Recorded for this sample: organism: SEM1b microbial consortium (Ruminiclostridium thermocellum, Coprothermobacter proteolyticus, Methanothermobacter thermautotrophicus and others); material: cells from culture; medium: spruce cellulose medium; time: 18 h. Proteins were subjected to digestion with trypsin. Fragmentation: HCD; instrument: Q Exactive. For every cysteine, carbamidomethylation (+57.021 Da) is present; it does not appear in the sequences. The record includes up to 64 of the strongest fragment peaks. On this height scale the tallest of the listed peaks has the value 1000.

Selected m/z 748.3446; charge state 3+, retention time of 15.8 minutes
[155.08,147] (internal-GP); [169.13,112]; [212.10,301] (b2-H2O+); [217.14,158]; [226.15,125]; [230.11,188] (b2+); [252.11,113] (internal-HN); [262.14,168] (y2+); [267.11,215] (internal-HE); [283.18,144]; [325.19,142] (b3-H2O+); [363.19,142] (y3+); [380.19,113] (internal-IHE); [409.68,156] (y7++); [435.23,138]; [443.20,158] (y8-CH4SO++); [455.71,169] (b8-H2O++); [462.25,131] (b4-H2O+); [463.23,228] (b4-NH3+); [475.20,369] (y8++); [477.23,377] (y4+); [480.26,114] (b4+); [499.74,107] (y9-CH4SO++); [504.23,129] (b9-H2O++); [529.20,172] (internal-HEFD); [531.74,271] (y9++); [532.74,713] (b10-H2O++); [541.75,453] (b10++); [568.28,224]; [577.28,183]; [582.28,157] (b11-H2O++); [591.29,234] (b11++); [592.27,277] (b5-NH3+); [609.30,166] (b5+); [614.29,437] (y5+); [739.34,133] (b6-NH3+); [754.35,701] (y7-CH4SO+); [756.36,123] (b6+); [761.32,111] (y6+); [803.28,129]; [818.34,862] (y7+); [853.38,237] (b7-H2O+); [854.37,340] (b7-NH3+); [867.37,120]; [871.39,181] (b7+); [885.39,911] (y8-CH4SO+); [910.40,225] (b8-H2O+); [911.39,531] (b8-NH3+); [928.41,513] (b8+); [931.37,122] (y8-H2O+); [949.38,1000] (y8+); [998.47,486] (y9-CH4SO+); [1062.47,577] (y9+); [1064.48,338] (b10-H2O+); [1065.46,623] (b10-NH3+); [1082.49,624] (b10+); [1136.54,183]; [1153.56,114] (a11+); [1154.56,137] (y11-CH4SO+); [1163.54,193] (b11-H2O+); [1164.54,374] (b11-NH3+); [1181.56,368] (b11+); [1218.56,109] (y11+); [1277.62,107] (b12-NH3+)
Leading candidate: QTIHEFDGPGVIMGM[Oxidation]HNTDK
Match confidence: very strong
Modifications: oxidation on M15
Formula: C95H147N27O32S2
Calculated monoisotopic mass: 2242.0147 Da
Protein: Isocitrate dehydrogenase [NADP] (Cthe_0285, A3DC45)
Organism: Acetivibrio thermocellus
Precursor neutral mass: 2242.012 Da